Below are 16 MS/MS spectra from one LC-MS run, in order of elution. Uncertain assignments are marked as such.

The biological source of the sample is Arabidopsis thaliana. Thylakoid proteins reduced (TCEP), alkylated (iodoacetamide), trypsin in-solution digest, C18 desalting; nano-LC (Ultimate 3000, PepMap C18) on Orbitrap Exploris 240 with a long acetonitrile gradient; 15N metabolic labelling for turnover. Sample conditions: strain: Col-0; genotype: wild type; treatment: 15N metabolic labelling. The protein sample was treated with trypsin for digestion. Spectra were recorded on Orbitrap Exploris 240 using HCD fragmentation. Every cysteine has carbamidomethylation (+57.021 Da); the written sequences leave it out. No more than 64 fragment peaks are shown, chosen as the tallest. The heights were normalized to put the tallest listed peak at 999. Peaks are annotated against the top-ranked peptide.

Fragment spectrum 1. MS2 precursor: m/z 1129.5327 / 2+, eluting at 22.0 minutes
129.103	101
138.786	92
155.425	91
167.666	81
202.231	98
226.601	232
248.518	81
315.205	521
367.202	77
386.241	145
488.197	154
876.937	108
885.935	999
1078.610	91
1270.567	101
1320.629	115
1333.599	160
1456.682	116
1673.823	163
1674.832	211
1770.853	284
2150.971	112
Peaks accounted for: no assignments
Putative peptide: unassigned

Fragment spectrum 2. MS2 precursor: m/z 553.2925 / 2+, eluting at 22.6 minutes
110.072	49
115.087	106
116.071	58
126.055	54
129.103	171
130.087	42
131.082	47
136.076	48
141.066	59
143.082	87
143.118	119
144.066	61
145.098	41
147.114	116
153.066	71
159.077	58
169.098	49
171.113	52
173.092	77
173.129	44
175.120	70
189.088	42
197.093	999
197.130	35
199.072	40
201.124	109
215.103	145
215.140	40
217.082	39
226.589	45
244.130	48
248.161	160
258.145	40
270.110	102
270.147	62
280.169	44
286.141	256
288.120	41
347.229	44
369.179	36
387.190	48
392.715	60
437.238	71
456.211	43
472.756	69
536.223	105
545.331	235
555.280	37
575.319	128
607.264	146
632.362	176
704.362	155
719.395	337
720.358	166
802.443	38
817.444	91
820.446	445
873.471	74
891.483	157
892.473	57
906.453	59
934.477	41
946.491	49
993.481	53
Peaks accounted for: no assignments
Putative peptide: unknown

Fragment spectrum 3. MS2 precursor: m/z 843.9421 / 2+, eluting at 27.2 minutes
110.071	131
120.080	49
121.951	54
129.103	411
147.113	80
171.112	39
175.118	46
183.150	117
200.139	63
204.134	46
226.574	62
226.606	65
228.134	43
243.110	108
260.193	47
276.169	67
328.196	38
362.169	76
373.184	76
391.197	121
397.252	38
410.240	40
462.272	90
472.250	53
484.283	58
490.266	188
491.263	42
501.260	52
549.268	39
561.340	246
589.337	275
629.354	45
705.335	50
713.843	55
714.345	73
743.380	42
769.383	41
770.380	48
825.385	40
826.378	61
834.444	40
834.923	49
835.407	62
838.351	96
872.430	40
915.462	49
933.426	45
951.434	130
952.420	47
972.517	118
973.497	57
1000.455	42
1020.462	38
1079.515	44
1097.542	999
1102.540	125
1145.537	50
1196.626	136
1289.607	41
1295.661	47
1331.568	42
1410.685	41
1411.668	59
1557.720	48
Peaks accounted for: 147.113 y(1), 260.193 y(2), 397.252 y(3), 484.283 y(4), 743.380 y(6), 872.430 y(7), 1097.542 y(9), 549.268 y(9)^2, 1196.626 y(10), 1295.661 y(11), 1410.685 y(12), 276.169 b(2), 391.197 b(3), 490.266 b(4), 589.337 b(5), 472.250 b(8)^2, 1289.607 b(11), 713.843 b(12)^2, 770.380 b(13)^2, 129.103 y(1)-18, 1079.515 y(9)-18, 373.184 b(3)-18, 705.335 b(12)-17^2, 462.272 a(4), 834.444 parent-18^2, 834.923 parent-17^2, 362.169 internal FDV, 110.071 immonium H, 120.080 immonium F, 714.345 b(12)^2 M+1
Putative peptide: KFDVVPQECVSHIK with an M+1 precursor, probability 0.99

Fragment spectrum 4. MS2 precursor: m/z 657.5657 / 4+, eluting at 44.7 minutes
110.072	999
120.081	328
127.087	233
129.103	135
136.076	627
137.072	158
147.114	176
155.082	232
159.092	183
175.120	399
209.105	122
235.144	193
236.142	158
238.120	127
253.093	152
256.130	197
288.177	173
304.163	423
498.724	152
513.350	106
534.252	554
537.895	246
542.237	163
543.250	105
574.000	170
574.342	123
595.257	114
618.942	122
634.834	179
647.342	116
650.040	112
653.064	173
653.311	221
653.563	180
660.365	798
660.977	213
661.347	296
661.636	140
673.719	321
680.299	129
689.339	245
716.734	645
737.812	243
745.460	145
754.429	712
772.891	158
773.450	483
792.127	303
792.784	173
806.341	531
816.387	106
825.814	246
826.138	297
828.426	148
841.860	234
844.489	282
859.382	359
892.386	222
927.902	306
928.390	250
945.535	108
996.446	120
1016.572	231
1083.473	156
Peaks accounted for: 175.120 y(1), 304.163 y(2), 534.252 y(4), 647.342 y(5), 859.382 y(7), 996.446 y(8), 498.724 y(8)^2, 1083.473 y(9), 542.237 y(9)^2, 680.299 y(11)^2, 737.812 y(12)^2, 806.341 y(13)^2, 537.895 y(13)^3, 841.860 y(14)^2, 892.386 y(15)^2, 595.257 y(15)^3, 927.902 y(16)^2, 618.942 y(16)^3, 660.365 b(5), 773.450 b(6), 844.489 b(7), 945.535 b(8), 1016.572 b(9), 634.834 b(11)^2, 772.891 b(13)^2, 660.977 b(17)^3, 127.087 b(2)-17^2, 745.460 a(6), 653.064 parent-18^4, 653.311 parent-17^4, 209.105 internal AH, 253.093 internal HD, 110.072 immonium H, 120.081 immonium F, 159.092 immonium W, 653.563 parent-17^4 M+1
Putative peptide: RIWFGIATAHDFESHD(-18.01)DITEER, probability 0.45; alternatively RIWFGIATAHDFESHDD(-18.01)ITEER, probability 0.45
These differ only in where the modification sits.

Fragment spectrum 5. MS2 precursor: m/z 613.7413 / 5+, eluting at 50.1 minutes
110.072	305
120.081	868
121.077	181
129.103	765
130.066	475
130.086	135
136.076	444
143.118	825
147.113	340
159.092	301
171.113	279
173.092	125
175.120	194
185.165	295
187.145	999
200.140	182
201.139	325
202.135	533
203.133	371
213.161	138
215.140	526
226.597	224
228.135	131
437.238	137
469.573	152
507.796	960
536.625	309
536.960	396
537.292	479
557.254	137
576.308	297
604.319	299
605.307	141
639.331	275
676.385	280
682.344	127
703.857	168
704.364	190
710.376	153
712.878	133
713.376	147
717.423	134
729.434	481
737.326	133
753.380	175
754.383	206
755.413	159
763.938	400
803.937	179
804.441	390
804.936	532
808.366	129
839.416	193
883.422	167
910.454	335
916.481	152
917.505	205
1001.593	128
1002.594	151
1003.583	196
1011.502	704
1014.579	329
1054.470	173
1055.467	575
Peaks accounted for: 147.113 y(1), 729.434 y(6), 763.938 y(14)^2, 576.308 b(10)^2, 129.103 y(1)-18, 130.086 y(1)-17, 755.413 y(14)-17^2, 703.857 b(12)-18^2, 704.364 b(12)-17^2, 110.072 immonium H, 120.081 immonium F, 159.092 immonium W
Putative peptide: HAIRPPVEHNWSLPGTSVDLKPPQIFK with an M+1 precursor, probability 0.60

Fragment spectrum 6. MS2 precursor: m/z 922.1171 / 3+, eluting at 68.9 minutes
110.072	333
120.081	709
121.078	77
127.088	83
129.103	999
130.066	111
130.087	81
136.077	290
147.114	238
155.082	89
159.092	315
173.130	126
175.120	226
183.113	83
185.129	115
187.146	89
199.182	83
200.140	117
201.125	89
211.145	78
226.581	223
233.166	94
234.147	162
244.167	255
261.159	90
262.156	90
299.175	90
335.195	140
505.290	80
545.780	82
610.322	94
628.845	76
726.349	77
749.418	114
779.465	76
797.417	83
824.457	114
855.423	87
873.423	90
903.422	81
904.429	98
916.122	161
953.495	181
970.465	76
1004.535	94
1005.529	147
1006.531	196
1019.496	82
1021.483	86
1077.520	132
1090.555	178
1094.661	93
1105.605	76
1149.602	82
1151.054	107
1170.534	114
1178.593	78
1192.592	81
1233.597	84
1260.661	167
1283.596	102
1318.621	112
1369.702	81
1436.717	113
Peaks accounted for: 147.114 y(1), 234.147 y(2), 335.195 y(3), 610.322 y(5), 824.457 y(7), 953.495 y(8), 1090.555 y(9), 545.780 y(9)^2, 1260.661 y(11), 797.417 y(13)^2, 1019.496 y(17)^2, 200.140 b(2), 726.349 b(6), 1170.534 b(10), 970.465 b(16)^2, 1077.520 b(18)^2, 1151.054 b(19)^2, 129.103 y(1)-18, 130.087 y(1)-17, 159.092 y(3)-18^2, 183.113 b(2)-17, 916.122 parent-17^3, 173.130 internal TV-28, 201.125 internal TV, 233.166 internal IF-28, 261.159 internal IF, 110.072 immonium H, 120.081 immonium F, 136.077 immonium Y
Putative peptide: KAYTFDTVEDFWGLHETIFQTSK with an M+1 precursor, probability 0.99

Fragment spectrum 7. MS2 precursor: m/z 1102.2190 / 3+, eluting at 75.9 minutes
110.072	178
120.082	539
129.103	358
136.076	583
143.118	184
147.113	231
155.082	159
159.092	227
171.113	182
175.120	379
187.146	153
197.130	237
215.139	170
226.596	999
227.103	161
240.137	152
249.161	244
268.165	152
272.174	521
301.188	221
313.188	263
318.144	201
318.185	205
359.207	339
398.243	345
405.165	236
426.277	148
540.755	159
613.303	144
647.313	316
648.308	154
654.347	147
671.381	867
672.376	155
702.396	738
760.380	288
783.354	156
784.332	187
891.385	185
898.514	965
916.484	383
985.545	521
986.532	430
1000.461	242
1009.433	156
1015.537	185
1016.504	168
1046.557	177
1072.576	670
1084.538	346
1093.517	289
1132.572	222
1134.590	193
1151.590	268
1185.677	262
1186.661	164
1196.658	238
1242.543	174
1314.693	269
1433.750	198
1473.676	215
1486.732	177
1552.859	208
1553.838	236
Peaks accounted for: 175.120 y(1), 272.174 y(2), 702.396 y(6), 898.514 y(8), 985.545 y(9), 1072.576 y(10), 1185.677 y(11), 1314.693 y(12), 916.484 y(17)^2, 613.303 b(6), 268.165 internal PIG, 318.144 internal PGY, 136.076 immonium Y
Putative peptide: AQQGEVAMEANLTEPGYSLELSSPVPIGYPR with an M+1 precursor, probability 0.75; alternatively AQQGEVAMEAN(+0.98)LTEPGYSLELSSPVPIGYPR, probability 0.10
A deamidated peptide is hard to tell from a heavier isotope of the unmodified one.

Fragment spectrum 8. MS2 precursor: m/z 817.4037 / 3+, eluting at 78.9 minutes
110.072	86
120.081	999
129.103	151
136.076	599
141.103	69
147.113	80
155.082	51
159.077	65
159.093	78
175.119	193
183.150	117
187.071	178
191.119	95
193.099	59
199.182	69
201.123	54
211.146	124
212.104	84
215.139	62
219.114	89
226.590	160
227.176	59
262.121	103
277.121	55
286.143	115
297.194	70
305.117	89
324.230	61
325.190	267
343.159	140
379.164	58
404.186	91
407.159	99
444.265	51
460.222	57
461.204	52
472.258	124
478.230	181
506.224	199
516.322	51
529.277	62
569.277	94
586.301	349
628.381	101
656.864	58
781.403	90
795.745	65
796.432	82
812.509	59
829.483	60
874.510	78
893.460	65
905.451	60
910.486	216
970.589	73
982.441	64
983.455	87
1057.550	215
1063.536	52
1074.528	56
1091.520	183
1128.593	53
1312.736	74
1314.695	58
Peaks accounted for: 175.119 y(1), 516.322 y(4), 829.483 y(7), 1312.736 y(12), 656.864 y(12)^2, 215.139 a(2), 120.081 immonium F
Putative peptide: EIIESEFCEPGSLEEAIEIVR with an M+1 precursor, probability 0.45

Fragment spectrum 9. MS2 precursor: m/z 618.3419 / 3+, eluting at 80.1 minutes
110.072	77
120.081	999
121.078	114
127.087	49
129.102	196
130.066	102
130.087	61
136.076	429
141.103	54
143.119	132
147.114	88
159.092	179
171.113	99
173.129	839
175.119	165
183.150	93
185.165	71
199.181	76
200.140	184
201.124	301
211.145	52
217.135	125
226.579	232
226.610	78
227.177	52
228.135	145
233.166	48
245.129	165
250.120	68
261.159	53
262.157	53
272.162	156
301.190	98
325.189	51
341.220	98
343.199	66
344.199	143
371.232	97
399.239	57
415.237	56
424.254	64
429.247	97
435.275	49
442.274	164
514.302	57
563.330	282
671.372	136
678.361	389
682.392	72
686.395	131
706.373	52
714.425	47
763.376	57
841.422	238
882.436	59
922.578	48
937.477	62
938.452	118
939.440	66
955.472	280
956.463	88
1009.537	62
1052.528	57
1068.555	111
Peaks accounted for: 175.119 y(1), 435.275 y(3), 563.330 y(5), 678.361 y(6), 841.422 y(7), 955.472 y(8), 1068.555 y(9), 706.373 y(12)^2, 201.124 b(2), 272.162 b(3), 371.232 b(4), 442.274 b(5), 686.395 b(7), 938.452 y(8)-17, 424.254 b(5)-18, 173.129 a(2), 143.119 internal VA-28, 171.113 internal VA, 200.140 internal LN-28, 217.135 internal PF-28, 228.135 internal LN, 233.166 internal LF-28, 245.129 internal PF, 261.159 internal LF, 341.220 internal VAVA, 344.199 internal PFV, 415.237 internal VAPF, 120.081 immonium F, 136.076 immonium Y
Putative peptide: TVAVAPFVLNYN(+0.98)GALFR, probability 0.99

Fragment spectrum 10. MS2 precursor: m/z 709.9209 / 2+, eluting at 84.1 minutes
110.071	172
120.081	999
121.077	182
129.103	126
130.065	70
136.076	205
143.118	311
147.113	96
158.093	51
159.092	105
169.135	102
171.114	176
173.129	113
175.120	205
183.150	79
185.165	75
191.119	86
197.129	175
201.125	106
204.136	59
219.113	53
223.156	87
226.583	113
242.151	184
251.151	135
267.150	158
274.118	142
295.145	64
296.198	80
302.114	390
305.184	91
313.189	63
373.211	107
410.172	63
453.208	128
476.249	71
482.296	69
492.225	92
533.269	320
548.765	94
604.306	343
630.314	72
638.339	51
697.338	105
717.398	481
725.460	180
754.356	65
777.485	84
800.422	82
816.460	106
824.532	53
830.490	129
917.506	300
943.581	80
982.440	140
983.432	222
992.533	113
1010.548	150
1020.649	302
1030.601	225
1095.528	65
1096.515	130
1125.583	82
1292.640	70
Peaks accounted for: 147.113 y(1), 204.136 y(2), 305.184 y(3), 830.490 y(8), 943.581 y(9), 1030.601 y(10), 171.114 b(2), 242.151 b(3), 476.249 b(5), 129.103 y(1)-18, 143.118 a(2), 120.081 immonium F
Putative peptide: GIAFSLIGEIITGK, probability 0.90

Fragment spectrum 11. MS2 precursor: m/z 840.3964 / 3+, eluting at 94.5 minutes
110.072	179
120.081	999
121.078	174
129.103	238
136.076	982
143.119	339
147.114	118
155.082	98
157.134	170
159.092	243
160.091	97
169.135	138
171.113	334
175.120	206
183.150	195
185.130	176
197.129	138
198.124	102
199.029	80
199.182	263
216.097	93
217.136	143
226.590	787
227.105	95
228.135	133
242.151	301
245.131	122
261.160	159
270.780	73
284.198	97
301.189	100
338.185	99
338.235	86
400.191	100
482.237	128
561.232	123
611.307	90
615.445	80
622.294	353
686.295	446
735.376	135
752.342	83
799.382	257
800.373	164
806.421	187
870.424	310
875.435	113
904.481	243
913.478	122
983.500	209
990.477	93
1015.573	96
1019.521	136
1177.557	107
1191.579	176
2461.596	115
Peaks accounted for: 175.120 y(1), 338.185 y(2), 482.237 y(4), 686.295 y(6), 799.382 y(7), 400.191 y(7)^2, 870.424 y(8), 983.500 y(9), 171.113 b(2), 242.151 b(3), 622.294 y(6)-64, 735.376 y(7)-64, 806.421 y(8)-64, 143.119 a(2), 136.076 immonium Y
Putative peptide: GLAYSTMSQLGYMMLALGM(+15.99)GSYR with an M+2 precursor, probability 0.85; alternatively GLAYSTMSQ(+0.98)LGYMMLALGM(+15.99)GSYR with an M+1 precursor, probability 0.05
A deamidated peptide is hard to tell from a heavier isotope of the unmodified one.

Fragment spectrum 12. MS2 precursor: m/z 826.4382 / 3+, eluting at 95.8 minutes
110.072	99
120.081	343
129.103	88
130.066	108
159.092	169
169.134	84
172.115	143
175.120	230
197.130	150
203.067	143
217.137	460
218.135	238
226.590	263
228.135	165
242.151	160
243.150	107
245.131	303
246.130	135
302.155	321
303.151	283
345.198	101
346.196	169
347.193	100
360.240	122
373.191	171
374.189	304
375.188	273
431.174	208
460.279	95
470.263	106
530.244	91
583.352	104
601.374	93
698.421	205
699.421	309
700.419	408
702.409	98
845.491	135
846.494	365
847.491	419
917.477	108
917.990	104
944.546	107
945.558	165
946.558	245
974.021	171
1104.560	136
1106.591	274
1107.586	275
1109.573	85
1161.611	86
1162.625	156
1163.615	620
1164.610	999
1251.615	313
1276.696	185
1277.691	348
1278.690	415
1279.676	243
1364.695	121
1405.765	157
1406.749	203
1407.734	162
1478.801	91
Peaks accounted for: 175.120 y(1), 360.240 y(3), 601.374 y(5), 1104.560 y(9), 1251.615 y(10), 1364.695 y(11), 917.477 y(15)^2, 974.021 y(16)^2, 203.067 b(2), 431.174 b(4), 530.244 b(5), 120.081 immonium F
Putative peptide: SDIDVINLELIFCDLDQIGKR with an M+1 precursor, probability 0.99

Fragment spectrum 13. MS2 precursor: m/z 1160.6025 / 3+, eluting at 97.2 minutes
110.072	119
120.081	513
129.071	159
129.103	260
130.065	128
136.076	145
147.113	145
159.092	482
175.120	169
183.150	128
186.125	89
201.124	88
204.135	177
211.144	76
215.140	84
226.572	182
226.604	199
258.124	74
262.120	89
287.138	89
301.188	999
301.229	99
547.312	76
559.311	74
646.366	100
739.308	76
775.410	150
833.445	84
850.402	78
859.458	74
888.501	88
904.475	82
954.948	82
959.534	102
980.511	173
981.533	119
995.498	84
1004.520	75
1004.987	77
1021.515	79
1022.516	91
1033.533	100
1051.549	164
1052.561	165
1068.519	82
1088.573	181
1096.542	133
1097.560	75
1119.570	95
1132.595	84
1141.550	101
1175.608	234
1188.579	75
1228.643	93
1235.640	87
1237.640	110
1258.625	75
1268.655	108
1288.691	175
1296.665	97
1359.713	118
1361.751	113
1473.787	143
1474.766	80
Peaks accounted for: 175.120 y(1), 646.366 y(5), 775.410 y(6), 888.501 y(7), 959.534 y(8), 1088.573 y(9), 1175.608 y(10), 1288.691 y(11), 1359.713 y(12), 1473.787 y(13), 1361.751 y(27)^2, 262.120 b(3), 739.308 b(8)-18, 110.072 immonium H, 120.081 immonium F, 136.076 immonium Y, 159.092 immonium W
Putative peptide: FGGTSSGYSVSGGLHGVGLSVVNALSEALEVSVWR with an M+1 precursor, probability 0.85

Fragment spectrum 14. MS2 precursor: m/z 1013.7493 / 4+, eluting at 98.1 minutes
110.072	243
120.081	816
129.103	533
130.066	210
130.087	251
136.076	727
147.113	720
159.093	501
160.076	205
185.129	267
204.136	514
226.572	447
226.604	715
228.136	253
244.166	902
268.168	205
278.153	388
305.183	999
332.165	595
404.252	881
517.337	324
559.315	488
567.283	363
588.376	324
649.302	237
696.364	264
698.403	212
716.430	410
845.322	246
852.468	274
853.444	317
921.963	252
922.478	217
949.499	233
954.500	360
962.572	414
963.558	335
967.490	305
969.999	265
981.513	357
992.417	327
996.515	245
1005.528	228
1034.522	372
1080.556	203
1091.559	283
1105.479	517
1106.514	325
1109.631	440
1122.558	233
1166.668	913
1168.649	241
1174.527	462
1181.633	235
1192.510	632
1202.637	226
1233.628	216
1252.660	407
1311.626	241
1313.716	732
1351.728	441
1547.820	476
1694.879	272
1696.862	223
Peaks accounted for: 147.113 y(1), 559.315 y(5), 696.364 y(6), 852.468 y(8), 967.490 y(9), 1080.556 y(10), 1181.633 y(11), 1252.660 y(12), 1351.728 y(13), 969.999 y(19)^2, 1034.522 y(20)^2, 1233.628 y(24)^2, 845.322 b(7), 1105.479 b(9), 1192.510 b(10), 129.103 y(1)-18, 130.087 y(1)-17, 567.283 internal PPTVGD, 110.072 immonium H, 120.081 immonium F
Putative peptide: DVGCHFEFISPPTVGDLLESSADQVVATLN(+0.98)GVHPDSIK, probability 0.80

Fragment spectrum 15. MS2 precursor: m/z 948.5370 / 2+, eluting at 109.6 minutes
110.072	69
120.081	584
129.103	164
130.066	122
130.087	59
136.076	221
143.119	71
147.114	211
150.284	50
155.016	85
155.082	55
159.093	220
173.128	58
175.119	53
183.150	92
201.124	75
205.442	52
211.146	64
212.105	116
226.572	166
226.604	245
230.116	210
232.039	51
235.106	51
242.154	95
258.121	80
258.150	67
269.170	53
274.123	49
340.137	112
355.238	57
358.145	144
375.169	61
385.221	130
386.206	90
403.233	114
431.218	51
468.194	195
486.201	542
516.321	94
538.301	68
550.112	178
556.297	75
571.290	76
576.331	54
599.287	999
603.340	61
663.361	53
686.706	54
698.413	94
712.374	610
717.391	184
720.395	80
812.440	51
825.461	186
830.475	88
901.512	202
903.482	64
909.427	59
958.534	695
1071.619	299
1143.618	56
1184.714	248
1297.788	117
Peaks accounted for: 147.114 y(1), 403.233 y(3), 516.321 y(4), 603.340 y(5), 717.391 y(6), 830.475 y(7), 901.512 y(8), 958.534 y(9), 1071.619 y(10), 1184.714 y(11), 1297.788 y(12), 274.123 b(2), 375.169 b(3), 486.201 b(4), 599.287 b(5), 712.374 b(6), 825.461 b(7), 129.103 y(1)-18, 130.087 y(1)-17, 258.150 y(2)-17, 385.221 y(3)-18, 386.206 y(3)-17, 468.194 b(4)-18, 571.290 a(5), 173.128 internal SI-28, 201.124 internal SI, 355.238 internal LLGA
Putative peptide: CITQ(-17.03)LLLLGAINSIQQK, probability 0.65

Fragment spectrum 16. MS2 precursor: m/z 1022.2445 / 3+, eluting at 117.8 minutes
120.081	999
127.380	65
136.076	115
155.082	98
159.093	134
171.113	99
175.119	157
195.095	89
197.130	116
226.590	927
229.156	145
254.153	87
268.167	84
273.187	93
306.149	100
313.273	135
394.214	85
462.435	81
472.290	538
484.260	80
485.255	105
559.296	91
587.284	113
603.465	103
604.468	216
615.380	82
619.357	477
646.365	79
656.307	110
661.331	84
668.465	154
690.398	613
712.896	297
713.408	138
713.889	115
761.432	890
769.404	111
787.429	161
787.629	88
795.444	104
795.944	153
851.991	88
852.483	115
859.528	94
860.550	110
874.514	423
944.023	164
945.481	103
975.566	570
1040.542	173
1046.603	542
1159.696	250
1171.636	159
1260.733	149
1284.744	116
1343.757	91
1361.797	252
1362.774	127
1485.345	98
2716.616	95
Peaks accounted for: 175.119 y(1), 472.290 y(4), 619.357 y(5), 690.398 y(6), 761.432 y(7), 874.514 y(8), 975.566 y(9), 1046.603 y(10), 1159.696 y(11), 1260.733 y(12), 1361.797 y(13), 587.284 b(6), 945.481 b(10), 1171.636 b(12), 1284.744 b(13), 1343.757 y(13)-18, 656.307 b(7)-18, 769.404 b(8)-18, 1040.542 b(11)-18, 559.296 a(6), 171.113 internal GI, 197.130 internal PV, 120.081 immonium F
Putative peptide: MGIDGLSIGTILLTGFITTLATLAAFPVTR with an M+1 precursor, probability 0.99